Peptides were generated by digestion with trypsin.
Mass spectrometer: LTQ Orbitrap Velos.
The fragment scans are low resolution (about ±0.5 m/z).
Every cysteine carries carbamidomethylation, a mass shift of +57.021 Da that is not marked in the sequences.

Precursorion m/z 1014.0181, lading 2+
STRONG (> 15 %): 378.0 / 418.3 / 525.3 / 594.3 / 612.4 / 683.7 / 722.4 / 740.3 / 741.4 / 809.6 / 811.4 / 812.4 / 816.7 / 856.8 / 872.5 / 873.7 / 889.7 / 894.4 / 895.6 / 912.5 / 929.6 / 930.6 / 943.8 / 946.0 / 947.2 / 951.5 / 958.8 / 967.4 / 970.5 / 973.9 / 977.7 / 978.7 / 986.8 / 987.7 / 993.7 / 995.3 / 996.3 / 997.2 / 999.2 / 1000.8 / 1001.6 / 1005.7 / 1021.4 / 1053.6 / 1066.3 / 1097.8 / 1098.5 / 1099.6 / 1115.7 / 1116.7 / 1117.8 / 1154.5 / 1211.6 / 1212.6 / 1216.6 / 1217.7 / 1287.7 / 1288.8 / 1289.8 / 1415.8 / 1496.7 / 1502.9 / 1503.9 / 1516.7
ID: (pyro)-QHEFSQATGELTALLSAIK
Confidence: high, 99%
Not ruled out: none
Molecular formula: C90H143N23O30
Calculated monoisotopic mass: 2026.0371 Da
Precursor error: -7.6 ppm
Backbone bonds with an ion: 11 of 18
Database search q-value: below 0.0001
Observed mass: 2026.022 Da
Fragment ions:
378.0,b3
418.3,y4
525.3,b4
594.3,b5-H2O
612.4,b5
722.4,b6-H2O
740.3,b6
811.4,b7
812.4,b7 13C
816.7,y8 or y16-H2O^2
894.4,b8-H2O
895.6,b8-H2O 13C
912.5,b8 or y9-NH3
929.6,y9
958.8,y18^2
1098.5,b10
1099.6,b10 13C
1115.7,y11
1116.7,y11 13C
1211.6,b11
1216.6,y12
1217.7,y12 13C
1287.7,y13
1288.8,y13 13C
1415.8,y14
1496.7,b14
1502.9,y15
1503.9,y15 13C